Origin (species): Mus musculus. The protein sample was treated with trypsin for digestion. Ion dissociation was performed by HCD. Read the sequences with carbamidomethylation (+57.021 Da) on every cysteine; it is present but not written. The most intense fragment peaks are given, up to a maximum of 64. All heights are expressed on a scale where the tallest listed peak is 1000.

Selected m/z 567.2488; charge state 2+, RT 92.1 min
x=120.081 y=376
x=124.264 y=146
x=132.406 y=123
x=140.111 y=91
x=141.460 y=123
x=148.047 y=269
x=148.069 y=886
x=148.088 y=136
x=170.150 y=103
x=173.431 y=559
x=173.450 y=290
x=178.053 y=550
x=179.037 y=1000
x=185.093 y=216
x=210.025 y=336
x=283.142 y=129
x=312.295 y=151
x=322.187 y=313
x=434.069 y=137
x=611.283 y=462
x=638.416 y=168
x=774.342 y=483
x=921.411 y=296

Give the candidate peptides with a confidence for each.
DPFYSSDFR
Assignment confidence: 99%

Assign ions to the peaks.
322.187,y2+
611.283,y5+
774.342,y6+
921.411,y7+
185.093,a2+
120.081,imm F

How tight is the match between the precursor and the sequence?
Since the calculated m/z is 567.2485, the error works out to +0.4 ppm.

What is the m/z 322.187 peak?
Peak m/z 322.187 -> y2+: the last 2 residues (FR), charge 1+.

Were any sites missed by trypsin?
Zero missed sites.

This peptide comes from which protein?
Calmin (Clmn, Q8C5W0), residues 441 to 449.